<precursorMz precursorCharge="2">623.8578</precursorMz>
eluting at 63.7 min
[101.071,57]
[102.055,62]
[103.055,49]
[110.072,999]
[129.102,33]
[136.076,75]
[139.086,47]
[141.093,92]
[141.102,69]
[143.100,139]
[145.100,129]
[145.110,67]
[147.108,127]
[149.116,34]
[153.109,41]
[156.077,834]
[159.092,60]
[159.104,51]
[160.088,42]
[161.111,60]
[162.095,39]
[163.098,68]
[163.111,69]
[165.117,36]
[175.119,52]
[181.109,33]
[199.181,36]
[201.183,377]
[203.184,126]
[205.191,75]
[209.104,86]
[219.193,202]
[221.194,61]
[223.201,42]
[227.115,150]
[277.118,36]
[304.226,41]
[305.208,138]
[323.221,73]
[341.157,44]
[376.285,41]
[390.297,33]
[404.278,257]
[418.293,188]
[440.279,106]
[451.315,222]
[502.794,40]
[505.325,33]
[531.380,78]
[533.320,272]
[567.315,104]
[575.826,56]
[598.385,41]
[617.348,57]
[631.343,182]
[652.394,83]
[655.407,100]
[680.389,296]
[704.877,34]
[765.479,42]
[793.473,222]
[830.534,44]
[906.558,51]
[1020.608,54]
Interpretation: (itraq8)-VEFLLNAH [99%]
PTMs: an iTRAQ 8-plex tag on the N-terminus
Elemental formula: C51[13C]7H91N14[15N]O15
Monoisotopic mass: 1245.7024 Da
Explained intensity: 49%
Backbone bonds with an ion: 7 of 7
Species: Homo sapiens
Observed mass: 1245.701 Da
Order not shown by the fragments: none
Matched peaks: 156.077 [y1] | 227.115 [y2] | 341.157 [y3] | 567.315 [y5] | 404.278 [b1] | 533.320 [b2] | 680.389 [b3] | 793.473 [b4] | 906.558 [b5] | 1020.608 [b6] | 209.104 [y2-H2O] | 376.285 [a1] | 505.325 [a2] | 652.394 [a3] | 765.479 [a4] | 277.118 [internal EF] | 102.055 [E immonium] | 110.072 [H immonium]

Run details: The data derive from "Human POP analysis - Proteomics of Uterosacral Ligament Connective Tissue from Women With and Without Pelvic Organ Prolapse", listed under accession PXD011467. Organism of origin: Homo sapiens. Conditions of this sample: material: uterosacral ligament connective tissue. Digested with trypsin. Acquisition instrument: Q Exactive.